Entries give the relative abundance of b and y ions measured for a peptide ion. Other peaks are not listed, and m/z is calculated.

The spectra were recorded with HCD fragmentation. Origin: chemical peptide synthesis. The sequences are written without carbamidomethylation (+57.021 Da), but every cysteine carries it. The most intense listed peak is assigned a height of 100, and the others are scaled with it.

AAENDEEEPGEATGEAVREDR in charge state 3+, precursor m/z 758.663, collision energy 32
143.081 2 b2
175.119 11 y1
272.124 7 b3
290.146 5 y2
373.201 1 y6^2
466.233 2 y8^2
516.757 2 y9^2
552.276 11 y10^2
616.797 1 y11^2
645.308 7 y12^2
693.834 100 y13^2
758.355 58 y14^2
822.877 25 y15^2
928.401 1 b18^2
992.922 4 b19^2
1001.933 10 y18^2

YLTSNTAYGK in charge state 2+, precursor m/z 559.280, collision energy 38
147.113 18 y1
204.134 53 y2
277.155 38 b2
367.198 95 y3
378.202 3 b3
438.235 39 y4
539.282 29 y5
653.325 19 y6
740.357 42 y7
841.405 100 y8
954.489 14 y9

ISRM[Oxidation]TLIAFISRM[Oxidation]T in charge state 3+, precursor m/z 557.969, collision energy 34
120.066 19 y1
201.123 16 b2
303.157 19 b5^2
357.224 7 b3
359.699 12 b6^2
510.234 100 y4
605.308 56 b5
623.318 70 y5
718.392 99 b6
770.387 55 y6
831.476 39 b7
841.424 66 y7
902.513 38 b8
954.508 15 y8
1049.581 17 b9

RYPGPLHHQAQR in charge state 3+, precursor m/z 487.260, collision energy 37
175.119 37 y1
286.153 11 b5^2
320.170 70 y5^2
320.172 70 b2
374.215 40 y3
388.699 26 y6^2
474.246 85 b4
479.754 9 b8^2
502.273 89 y4
570.805 12 y10^2
571.299 12 b5
639.332 100 y5
684.383 56 b6
776.391 41 y6
821.442 44 b7
889.475 12 y7

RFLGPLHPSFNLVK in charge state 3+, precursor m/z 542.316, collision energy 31
147.113 19 y1
246.181 6 y2
286.171 3 b5^2
359.265 1 y3
402.734 26 y7^2
411.243 22 b7^2
471.264 7 y8^2
473.308 1 y4
474.282 18 b4
503.285 4 b9^2
571.335 1 b5
576.819 9 b10^2
633.841 75 b11^2
684.419 100 b6
690.383 41 b12^2
707.409 12 y6
734.919 1 y13^2
739.917 3 b13^2
804.461 80 y7
821.478 37 b7
941.520 1 y8

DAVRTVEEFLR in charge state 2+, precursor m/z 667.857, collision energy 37
175.119 61 y1
187.071 24 b2
286.140 7 b3
288.203 5 y2
386.203 2 b7^2
435.271 23 y3
442.241 9 b4
450.725 2 b8^2
525.291 7 y8^2
543.289 3 b5
564.314 20 y4
574.825 3 y9^2
610.343 100 y10^2
642.357 6 b6
693.357 21 y5
771.400 23 b7
792.425 25 y6
893.473 53 y7
900.442 57 b8
1047.510 31 b9
1160.595 9 b10

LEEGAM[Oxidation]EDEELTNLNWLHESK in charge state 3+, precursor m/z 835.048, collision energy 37
147.113 13 y1
234.145 26 y2
243.134 86 b2
363.187 23 y3
372.177 9 b3
429.198 2 b4
500.246 100 y4
570.793 2 y9^2
613.330 45 y5
647.271 2 b6
742.381 5 y12^2
799.410 32 y6
891.340 5 b8
913.453 39 y7
1020.383 6 b9
1026.537 17 y8
1140.580 22 y9
1149.425 6 b10
1241.627 29 y10
1354.711 10 y11
1483.754 8 y12
1612.797 3 y13
1727.823 3 y14

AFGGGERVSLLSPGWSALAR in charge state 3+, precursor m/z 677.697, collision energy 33
175.119 14 y1
219.113 20 b2
246.156 4 y2
276.134 4 b3
352.198 2 y6^2
359.240 7 y3
429.235 90 y8^2
430.277 14 y4
431.214 4 b9^2
472.751 14 y9^2
487.756 3 b10^2
517.309 52 y5
544.298 2 b11^2
587.814 3 b12^2
636.341 1 b13^2
675.321 3 b7
678.885 8 y13^2
703.389 27 y6
756.936 2 y14^2
760.410 52 y7
774.389 3 b8
821.457 2 y15^2
849.968 7 y16^2
857.463 100 y8
861.421 10 b9
878.479 9 y17^2
906.989 91 y18^2
944.495 36 y9
974.505 31 b10
980.524 4 y19^2
1057.579 6 y10
1087.589 17 b11
1170.663 1 y11
1174.621 30 b12
1328.696 3 b14